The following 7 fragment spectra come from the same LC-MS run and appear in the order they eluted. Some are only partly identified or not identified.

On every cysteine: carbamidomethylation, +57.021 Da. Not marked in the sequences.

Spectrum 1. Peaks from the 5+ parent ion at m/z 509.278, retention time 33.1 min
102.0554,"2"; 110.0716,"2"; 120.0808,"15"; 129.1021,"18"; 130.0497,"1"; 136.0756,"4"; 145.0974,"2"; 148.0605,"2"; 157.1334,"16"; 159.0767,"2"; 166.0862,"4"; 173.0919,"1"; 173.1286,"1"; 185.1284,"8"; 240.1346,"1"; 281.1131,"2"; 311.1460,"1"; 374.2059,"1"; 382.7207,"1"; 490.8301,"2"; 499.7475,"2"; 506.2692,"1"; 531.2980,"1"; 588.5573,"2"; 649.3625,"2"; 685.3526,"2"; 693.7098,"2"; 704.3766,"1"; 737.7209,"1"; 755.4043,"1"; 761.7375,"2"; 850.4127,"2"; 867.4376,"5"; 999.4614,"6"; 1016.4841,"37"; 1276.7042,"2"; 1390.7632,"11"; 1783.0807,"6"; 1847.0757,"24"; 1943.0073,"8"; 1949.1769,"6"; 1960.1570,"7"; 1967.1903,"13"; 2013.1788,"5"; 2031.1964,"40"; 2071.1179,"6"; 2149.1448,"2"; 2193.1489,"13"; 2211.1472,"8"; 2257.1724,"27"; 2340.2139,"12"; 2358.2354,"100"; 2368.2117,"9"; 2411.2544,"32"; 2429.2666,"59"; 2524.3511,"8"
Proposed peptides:
1) LATGEKGFGYKNSKFHRVIKDF 90%
Cleavages seen: 10 of 21; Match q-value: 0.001; Organism: Mus musculus; Precursor neutral mass: 2541.354 Da
Fragment matches: E immonium 102.0554 | H immonium 110.0716 | F immonium 120.0808 | Y immonium 136.0756 | internal-AT-CO 145.0974 | a2 157.1334 | internal-TG 159.0767 | y1 166.0862 | internal-AT 173.0919 | b2 185.1284 | y2 281.1131 | y8 2+ 531.2980 | y10 1276.7042 | y11 1390.7632 | y16 1943.0073 | y17 2071.1179 | y19 2257.1724 | y20-H2O 2340.2139 | y20 2358.2354 | y21-H2O 2411.2544 | y21 2429.2666

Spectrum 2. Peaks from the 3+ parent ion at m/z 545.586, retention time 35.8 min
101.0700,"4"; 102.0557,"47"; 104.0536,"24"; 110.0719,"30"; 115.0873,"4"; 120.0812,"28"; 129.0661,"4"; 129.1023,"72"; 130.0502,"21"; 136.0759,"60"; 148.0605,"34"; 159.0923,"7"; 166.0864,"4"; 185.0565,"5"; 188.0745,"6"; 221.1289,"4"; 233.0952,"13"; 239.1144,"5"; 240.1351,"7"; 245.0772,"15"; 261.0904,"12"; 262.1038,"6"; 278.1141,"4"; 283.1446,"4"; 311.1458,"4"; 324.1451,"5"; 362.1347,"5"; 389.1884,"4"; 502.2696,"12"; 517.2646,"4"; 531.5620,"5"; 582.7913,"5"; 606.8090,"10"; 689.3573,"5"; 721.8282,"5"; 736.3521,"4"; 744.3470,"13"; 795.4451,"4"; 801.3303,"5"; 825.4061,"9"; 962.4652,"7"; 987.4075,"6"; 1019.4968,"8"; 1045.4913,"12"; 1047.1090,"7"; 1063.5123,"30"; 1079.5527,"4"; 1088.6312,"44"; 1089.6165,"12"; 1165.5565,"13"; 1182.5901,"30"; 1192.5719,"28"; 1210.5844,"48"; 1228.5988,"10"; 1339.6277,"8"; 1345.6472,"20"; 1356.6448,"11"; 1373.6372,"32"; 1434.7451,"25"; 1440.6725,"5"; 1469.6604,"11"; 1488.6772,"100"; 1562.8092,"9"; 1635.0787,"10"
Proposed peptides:
1) MEKIWHHTFYNE 99%
Cleavages seen: 9 of 11; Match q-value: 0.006; Precursor neutral mass: 1633.736 Da
Fragment matches: E immonium 102.0557 | M immonium 104.0536 | H immonium 110.0719 | F immonium 120.0812 | y1-H2O 130.0502 | Y immonium 136.0759 | y1 148.0605 | W immonium 159.0923 | a2 233.0952 | internal-HT 239.1144 | y2-NH3 245.0772 | b2 261.0904 | y2 262.1038 | internal-YN 278.1141 | internal-WH 324.1451 | b3 389.1884 | b4 502.2696 | b11 2+ 744.3470 | b6 825.4061 | b7 962.4652 | b8 1063.5123 | a9 1182.5901 | b9-H2O 1192.5719 | b9 1210.5844 | a10 1345.6472 | b10 1373.6372

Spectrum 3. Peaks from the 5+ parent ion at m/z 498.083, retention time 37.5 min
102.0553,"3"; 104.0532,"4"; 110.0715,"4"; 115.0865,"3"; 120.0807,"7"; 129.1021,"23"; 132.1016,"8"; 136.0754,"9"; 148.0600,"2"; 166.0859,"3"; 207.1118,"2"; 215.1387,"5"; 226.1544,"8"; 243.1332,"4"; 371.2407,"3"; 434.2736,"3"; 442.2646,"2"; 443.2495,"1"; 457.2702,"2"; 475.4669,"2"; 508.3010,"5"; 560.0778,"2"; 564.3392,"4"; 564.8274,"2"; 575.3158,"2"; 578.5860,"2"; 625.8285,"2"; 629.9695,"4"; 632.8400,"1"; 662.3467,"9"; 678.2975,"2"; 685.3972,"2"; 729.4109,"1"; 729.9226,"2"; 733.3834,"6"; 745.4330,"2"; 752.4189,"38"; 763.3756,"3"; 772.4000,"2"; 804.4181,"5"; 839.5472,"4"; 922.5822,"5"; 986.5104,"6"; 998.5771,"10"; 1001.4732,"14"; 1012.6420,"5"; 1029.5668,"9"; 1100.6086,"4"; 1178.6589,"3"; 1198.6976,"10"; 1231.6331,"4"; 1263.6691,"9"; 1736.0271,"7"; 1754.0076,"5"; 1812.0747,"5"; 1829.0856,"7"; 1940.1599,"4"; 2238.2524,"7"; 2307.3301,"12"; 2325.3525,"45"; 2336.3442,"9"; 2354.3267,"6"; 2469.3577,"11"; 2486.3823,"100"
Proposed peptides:
1) IRKINELMPKYAPKAASARTDL 90%
Cleavages seen: 11 of 21; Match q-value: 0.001; Organism: Mus musculus; Precursor neutral mass: 2485.379 Da
Fragment matches: E immonium 102.0553 | M immonium 104.0532 | y1 132.1016 | Y immonium 136.0754 | b7 2+ 434.2736 | y21 5+ 475.4669 | y5 575.3158 | y6 662.3467 | b12 2+ 729.4109 | y7 733.3834 | y8 804.4181 | b8 998.5771 | y10 1029.5668 | y11 1100.6086 | y12 1263.6691 | b15 1754.0076 | precursor 2486.3823

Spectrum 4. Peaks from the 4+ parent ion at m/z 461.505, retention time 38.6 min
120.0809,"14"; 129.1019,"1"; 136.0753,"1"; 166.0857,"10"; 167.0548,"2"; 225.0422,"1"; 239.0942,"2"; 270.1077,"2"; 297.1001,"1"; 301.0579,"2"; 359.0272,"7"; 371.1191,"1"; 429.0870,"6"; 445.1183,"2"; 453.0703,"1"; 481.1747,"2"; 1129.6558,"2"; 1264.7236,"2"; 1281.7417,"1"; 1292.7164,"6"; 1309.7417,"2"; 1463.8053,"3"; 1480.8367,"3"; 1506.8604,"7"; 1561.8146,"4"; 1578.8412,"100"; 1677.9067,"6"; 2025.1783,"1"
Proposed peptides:
1) LLRRPPGREAYPGDVF 90%
Cleavages seen: 4 of 15; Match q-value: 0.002; Organism: Mus musculus; Precursor neutral mass: 1841.991 Da
Fragment matches: F immonium 120.0809 | Y immonium 136.0753 | y1 166.0857 | internal-PGD 270.1077 | b10-NH3 1129.6558 | a11 1281.7417 | b11-NH3 1292.7164 | b11 1309.7417 | b13 1463.8053 | b14-NH3 1561.8146 | b14 1578.8412 | b15 1677.9067

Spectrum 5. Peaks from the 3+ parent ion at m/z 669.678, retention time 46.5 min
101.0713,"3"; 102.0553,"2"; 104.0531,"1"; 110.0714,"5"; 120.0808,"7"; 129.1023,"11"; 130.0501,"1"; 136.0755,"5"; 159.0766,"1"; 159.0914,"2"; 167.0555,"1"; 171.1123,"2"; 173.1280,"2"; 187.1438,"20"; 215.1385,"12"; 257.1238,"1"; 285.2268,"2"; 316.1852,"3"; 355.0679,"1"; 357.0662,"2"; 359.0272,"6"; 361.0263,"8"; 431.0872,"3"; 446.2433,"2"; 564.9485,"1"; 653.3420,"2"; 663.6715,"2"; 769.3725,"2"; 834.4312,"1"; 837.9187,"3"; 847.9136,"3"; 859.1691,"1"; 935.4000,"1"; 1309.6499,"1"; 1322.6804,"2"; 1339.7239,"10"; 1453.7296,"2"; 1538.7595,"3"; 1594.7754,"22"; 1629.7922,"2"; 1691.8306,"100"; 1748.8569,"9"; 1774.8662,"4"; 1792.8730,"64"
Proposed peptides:
1) TITPGSEQIRATIERDGY 60%
Precursor neutral mass: 2006.012 Da
Fragment matches: Q immonium 101.0713 | E immonium 102.0553 | Y immonium 136.0755 | a2 187.1438 | b2 215.1385 | b3 316.1852 | precursor-H2O 3+ 663.6715 | y14 1594.7754 | y15 1691.8306 | y16-H2O 1774.8662 | y16 1792.8730

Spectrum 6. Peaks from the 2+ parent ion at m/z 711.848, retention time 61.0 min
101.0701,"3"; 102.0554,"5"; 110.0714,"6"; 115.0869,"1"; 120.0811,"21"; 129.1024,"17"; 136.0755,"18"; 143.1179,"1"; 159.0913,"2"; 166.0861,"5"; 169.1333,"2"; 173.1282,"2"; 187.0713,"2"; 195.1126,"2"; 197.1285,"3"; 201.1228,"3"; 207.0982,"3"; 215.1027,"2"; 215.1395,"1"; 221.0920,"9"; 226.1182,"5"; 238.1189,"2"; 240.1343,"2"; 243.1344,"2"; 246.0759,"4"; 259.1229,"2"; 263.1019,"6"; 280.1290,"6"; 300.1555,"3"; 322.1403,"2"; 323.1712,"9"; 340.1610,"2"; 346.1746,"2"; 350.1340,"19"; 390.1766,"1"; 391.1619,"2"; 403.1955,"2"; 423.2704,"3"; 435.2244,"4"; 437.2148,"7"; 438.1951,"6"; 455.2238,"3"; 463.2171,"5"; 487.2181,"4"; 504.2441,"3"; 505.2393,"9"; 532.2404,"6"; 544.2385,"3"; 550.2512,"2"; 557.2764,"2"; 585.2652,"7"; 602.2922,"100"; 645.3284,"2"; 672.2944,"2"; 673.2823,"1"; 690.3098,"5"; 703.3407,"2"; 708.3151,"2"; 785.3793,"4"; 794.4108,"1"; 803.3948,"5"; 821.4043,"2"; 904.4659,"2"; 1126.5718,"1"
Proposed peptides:
1) YGEISIGTPPQNF 99%
Cleavages seen: 9 of 12; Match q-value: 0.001; Organism: Mus musculus; Precursor neutral mass: 1421.681 Da
Fragment matches: Q immonium 101.0701 | E immonium 102.0554 | F immonium 120.0811 | Y immonium 136.0755 | y1 166.0861 | internal-IS-CO 173.1282 | internal-GE 187.0713 | internal-PP 195.1126 | internal-IS 201.1228 | internal-EI-CO 215.1395 | b2 221.0920 | internal-PQ 226.1182 | internal-EI 243.1344 | y2-NH3 263.1019 | y2 280.1290 | internal-GEI 300.1555 | a3 322.1403 | internal-PPQ 323.1712 | internal-PQN 340.1610 | b3 350.1340 | y3-H2O 390.1766 | y3-NH3 391.1619 | a4 435.2244 | internal-PPQN 437.2148 | b4 463.2171 | y4 505.2393 | b5-H2O 532.2404 | b5 550.2512 | y5-NH3 585.2652 | y5 602.2922 | b6-H2O 645.3284 | y6 703.3407 | b8-H2O 803.3948 | b8 821.4043

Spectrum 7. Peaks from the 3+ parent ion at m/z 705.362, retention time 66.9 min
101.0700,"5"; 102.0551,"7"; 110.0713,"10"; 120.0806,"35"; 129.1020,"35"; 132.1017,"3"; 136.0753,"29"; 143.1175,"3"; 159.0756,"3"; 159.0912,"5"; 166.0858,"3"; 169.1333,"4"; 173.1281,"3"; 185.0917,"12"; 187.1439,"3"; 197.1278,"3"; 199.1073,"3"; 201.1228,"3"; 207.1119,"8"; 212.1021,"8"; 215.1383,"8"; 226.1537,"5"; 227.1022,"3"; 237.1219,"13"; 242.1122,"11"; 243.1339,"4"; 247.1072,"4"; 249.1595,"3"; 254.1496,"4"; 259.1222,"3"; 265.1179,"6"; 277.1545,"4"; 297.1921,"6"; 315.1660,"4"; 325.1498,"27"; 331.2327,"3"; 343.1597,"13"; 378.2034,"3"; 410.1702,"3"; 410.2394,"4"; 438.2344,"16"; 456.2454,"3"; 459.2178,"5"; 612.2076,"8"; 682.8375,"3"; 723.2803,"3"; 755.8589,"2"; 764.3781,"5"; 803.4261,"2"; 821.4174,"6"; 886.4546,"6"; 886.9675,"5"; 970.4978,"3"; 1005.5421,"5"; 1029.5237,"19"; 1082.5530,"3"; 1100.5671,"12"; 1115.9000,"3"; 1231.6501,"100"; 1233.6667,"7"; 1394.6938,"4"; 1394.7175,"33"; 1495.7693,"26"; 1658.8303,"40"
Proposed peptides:
1) [+42.0106]-AAGTLYTYPENWRAFKAL 99%
Cleavages seen: 9 of 17; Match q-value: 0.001; Organism: Mus musculus; Precursor neutral mass: 2113.064 Da
Fragment matches: E immonium 102.0551 | F immonium 120.0806 | y1 132.1017 | Y immonium 136.0753 | internal-GT 159.0756 | W immonium 159.0912 | b2 185.0917 | internal-TL-CO 187.1439 | internal-TL-H2O 197.1278 | internal-PE-CO 199.1073 | internal-TL 215.1383 | internal-PE 227.1022 | internal-YT-CO 237.1219 | b3 242.1122 | internal-YT-H2O 247.1072 | internal-LY-CO 249.1595 | internal-YT 265.1179 | internal-LY 277.1545 | a4 315.1660 | b4-H2O 325.1498 | y3 331.2327 | b4 343.1597 | internal-TLY 378.2034 | b5-H2O 438.2344 | b5 456.2454 | y14 2+ 886.4546 | y10 1231.6501 | y11 1394.7175 | y12 1495.7693 | y13 1658.8303

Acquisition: The analysed material came from Mus musculus. No protease was used to prepare these peptides. The instrument used was Q Exactive.